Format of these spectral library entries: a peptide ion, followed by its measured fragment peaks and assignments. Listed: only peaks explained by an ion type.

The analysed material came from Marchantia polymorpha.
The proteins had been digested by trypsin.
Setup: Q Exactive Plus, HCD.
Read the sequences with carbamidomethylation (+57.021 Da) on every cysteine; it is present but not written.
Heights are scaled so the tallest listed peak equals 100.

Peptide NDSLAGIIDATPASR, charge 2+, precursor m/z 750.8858
175.118; 5 = y1 / 201.122; 5 = internal SL / 202.081; 5 = a2 / 213.050; 4 = b2-NH3 / 230.077; 47 = b2 /
289.113; 5 = a3 / 299.098; 53 = b3-H2O / 317.108; 25 = b3 / 387.187; 4 = internal DSLA / 412.181; 26 = b4-H2O /
413.217; 6 = y4-NH3 / 430.190; 11 = b4 / 430.240; 32 = y4 / 483.220; 4 = b5-H2O / 501.230; 9 = b5 /
531.288; 14 = y5 / 540.240; 5 = b6-H2O / 541.226; 8 = b6-NH3 / 558.246; 9 = b6 / 602.324; 35 = y6 /
643.339; 5 = a7 / 653.321; 5 = b7-H2O / 654.309; 6 = b7-NH3 / 671.331; 7 = b7 / 717.351; 46 = y7 /
830.435; 100 = y8 / 943.517; 20 = y9 / 1000.539; 96 = y10 / 1071.576; 75 = y11 / 1184.663; 12 = y12 /
1271.689; 9 = y13
Probability correct: 99%

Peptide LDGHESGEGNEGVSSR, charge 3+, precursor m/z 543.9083
102.055; 27 = E immonium / 110.071; 7 = H immonium / 158.092; 5 = y1-NH3 / 172.071; 10 = internal GN / 175.118; 18 = y1 /
187.071; 5 = internal GE / 201.123; 5 = a2 / 229.118; 6 = b2 / 244.093; 5 = internal NE / 262.151; 11 = y2 /
301.113; 6 = internal EGN / 332.155; 7 = y3-NH3 / 349.182; 98 = y3 / 423.198; 6 = b4 / 439.156; 6 = internal DGHE /
448.251; 25 = y4 / 505.271; 100 = y5 / 552.237; 11 = b5 / 563.222; 6 = b11^2 / 583.218; 5 = b12-NH3^2 /
616.300; 11 = y6-H2O / 634.314; 25 = y6 / 639.271; 6 = b6 / 696.289; 9 = b7 / 788.349; 6 = y8-NH3 /
805.374; 5 = y8 / 825.336; 15 = b8 / 882.356; 17 = b9 / 996.398; 11 = b10 / 1165.439; 10 = b12-NH3
Probability correct: 99%

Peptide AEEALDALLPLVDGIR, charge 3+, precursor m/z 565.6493
173.091; 11 = a2 / 175.118; 4 = y1 / 183.148; 17 = internal LP-CO / 201.086; 13 = b2 / 211.143; 11 = internal LP /
300.154; 6 = internal ALD / 330.128; 6 = b3 / 345.222; 24 = y3 / 371.191; 6 = internal ALDA / 385.231; 38 = y7^2 /
460.246; 8 = y4 / 559.316; 23 = y5 / 611.261; 4 = b6-H2O / 629.270; 6 = b6 / 672.401; 13 = y6 /
682.297; 6 = b7-H2O / 700.316; 17 = b7 / 769.452; 100 = y7 / 813.390; 7 = b8 / 882.537; 5 = y8
Probability correct: 99%